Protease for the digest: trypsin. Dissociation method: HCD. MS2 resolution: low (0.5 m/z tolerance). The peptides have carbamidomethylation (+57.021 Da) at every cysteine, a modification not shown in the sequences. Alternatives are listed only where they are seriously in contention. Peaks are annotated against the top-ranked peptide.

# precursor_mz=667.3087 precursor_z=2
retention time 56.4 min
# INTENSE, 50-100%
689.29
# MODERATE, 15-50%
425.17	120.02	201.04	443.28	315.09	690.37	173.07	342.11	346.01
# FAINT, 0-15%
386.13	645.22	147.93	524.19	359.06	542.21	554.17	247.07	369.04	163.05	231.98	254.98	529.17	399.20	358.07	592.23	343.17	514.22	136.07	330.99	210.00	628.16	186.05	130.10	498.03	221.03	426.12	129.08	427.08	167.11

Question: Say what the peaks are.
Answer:
y1	147.93
y2	247.07
y5	592.23
y6	689.29
b2	201.04
b3	315.09
b4	386.13
b6	645.22
y1-H2O	130.10
b4-NH3	369.04
b5-NH3	529.17
b6-NH3	628.16
a2	173.07
a4	358.07
imm F	120.02
y6 13C	690.37

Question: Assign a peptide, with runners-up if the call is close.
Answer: AENACVPPFTVE
Confidence in the match: almost certain, 99%

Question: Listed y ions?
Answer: y1, y2, y5 and y6.